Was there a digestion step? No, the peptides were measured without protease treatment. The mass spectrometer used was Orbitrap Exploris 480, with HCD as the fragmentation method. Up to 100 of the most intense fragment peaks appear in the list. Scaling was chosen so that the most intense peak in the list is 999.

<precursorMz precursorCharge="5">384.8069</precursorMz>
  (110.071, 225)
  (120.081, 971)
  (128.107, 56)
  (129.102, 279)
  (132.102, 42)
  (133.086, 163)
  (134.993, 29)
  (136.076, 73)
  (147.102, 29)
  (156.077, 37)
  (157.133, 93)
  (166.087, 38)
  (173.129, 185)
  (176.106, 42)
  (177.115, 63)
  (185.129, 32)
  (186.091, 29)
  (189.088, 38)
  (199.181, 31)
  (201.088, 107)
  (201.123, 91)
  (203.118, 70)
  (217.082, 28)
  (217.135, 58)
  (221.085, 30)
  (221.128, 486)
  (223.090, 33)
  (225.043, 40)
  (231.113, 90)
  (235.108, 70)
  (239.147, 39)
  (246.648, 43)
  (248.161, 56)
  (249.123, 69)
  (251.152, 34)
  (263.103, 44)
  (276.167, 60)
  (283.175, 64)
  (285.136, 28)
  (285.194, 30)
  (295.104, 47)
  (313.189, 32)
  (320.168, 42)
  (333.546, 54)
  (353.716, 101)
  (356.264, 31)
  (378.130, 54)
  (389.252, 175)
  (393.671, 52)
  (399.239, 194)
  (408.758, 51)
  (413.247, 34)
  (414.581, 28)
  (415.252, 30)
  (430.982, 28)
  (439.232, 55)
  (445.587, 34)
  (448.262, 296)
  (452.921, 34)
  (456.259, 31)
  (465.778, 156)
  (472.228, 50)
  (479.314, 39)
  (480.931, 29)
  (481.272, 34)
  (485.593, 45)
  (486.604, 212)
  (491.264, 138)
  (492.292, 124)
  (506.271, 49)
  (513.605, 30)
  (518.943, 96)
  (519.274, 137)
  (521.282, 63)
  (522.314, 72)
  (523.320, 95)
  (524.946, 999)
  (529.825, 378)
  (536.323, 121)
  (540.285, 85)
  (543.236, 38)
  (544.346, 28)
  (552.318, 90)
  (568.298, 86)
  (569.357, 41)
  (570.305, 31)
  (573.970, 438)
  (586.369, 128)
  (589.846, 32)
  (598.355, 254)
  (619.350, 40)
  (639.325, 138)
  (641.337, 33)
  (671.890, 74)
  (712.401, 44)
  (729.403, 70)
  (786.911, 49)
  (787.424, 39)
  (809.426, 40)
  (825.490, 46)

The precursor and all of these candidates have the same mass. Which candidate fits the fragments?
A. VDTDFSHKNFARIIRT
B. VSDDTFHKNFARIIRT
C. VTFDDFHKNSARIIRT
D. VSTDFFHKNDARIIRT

Candidate C. b and y ions with a match: 4 for A, 2 for B, 15 for C and 2 for D.

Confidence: secure, 99%
Peak annotations:
524.95	y13^3
120.08	F immonium
221.13	internal-TF-CO
573.97	y14^3
529.83	y9^2
448.26	y11^3
598.36	y10^2
110.07	H immonium
486.60	y12^3
399.24	y10^3
173.13	a2
389.25	y3
465.78	y8^2
201.12	b2
231.11	internal-TF-H2O
671.89	y11^2
235.11	internal-FD-CO
729.40	y12^2
249.12	internal-TF
276.17	y2
378.13	internal-FDD
408.76	y7^2
786.91	y13^2
263.10	internal-FD
589.85	y10-NH3^2
285.14	internal-FH